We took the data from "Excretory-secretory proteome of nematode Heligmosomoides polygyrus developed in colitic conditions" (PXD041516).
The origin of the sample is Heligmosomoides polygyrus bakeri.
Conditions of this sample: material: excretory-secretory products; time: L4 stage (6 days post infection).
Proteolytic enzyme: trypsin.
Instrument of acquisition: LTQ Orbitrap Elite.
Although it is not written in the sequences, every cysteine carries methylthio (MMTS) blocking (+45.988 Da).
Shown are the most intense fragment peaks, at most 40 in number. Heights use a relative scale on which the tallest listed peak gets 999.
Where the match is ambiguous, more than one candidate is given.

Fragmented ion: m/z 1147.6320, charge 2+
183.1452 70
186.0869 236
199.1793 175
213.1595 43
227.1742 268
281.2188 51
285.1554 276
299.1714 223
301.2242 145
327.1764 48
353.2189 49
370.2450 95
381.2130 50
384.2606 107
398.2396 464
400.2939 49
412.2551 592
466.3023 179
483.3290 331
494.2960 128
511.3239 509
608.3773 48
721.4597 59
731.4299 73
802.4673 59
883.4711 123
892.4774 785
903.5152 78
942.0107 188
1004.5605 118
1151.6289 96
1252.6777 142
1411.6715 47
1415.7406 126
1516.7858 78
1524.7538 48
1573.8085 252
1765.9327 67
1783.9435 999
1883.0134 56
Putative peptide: LIGQVPIGTYTFTTATQEIIK
Confidence in the match: very high
Could also be: n/a
Modified residues: none
Elemental formula: C106H172N24O32
Precursor mass error: -3.3 ppm
Share of listed intensity explained: 88%
Bonds covered: 13 of 20
Taxon: Heligmosomoides polygyrus
Residues the ladder does not order: G3-Q4, T16-K21
Fragment assignments: 1783.9435 [y16+], 892.4774 [y16++], 412.2551 [b4+], 511.3239 [b5+], 398.2396 [int(IGQV)], 483.3290 [a5+], 285.1554 [int(GQV)], 227.1742 [b2+], 1573.8085 [y14+], 186.0869 [int(GQ)], 299.1714 [int(IGQ)], 942.0107 [y17++], 199.1793 [a2+], 1252.6777 [y11+], 494.2960 [b5-NH3+], 1415.7406 [y12+], 883.4711 [y16-H2O++], 1004.5605 [y9+], 384.2606 [a4+], 1151.6289 [y10+], 1516.7858 [y13+], 903.5152 [y8+], 731.4299 [y6+], 1765.9327 [y16-H2O+], 721.4597 [b7+], 802.4673 [y7+], 1883.0134 [y17+], 608.3773 [b6+]